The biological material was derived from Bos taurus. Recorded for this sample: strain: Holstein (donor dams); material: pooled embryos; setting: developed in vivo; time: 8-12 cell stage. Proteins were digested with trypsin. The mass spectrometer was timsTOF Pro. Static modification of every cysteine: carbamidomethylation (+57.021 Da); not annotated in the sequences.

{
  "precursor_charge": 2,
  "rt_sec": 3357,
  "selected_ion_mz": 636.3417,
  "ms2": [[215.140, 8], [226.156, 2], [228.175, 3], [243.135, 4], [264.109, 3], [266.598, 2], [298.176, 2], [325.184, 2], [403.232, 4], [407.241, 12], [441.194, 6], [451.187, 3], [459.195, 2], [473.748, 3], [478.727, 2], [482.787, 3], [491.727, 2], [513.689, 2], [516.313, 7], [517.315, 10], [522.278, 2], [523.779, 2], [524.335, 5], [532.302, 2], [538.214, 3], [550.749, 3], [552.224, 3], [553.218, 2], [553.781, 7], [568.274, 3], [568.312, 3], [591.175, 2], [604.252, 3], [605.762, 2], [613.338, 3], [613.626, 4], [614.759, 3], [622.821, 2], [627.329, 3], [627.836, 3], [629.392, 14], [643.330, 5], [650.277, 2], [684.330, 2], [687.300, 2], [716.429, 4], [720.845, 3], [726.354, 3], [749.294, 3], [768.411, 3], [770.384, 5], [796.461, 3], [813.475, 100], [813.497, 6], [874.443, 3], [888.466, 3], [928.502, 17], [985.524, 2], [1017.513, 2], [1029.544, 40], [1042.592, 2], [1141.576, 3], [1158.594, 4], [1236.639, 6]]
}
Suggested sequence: LETDPSIIIDR
Est. probability: 0.99
Mods: none
Elemental formula: C55H94N14O20
Precursor mass error: -6.3 ppm
Explained intensity: 62%
Protein: Phosphopantothenate--cysteine ligase (PPCS, A0A3S5ZP75)
Residues: 232-242
Neutral mass: 1270.669 Da
Order not fixed by the main ion series: I9-R11
Peaks accounted for: a2 215.14, b2 243.14, internal-PSI 298.18, y3 403.23, y7²⁺ 407.24, b4-H2O 441.19, y4 516.31, parent-H2O²⁺ 627.33, parent-NH3²⁺ 627.84, y5 629.39, y6 716.43, y7-NH3 796.46, y7 813.48, y8 928.50, y9 1029.54, y10-NH3 1141.58, y10 1158.59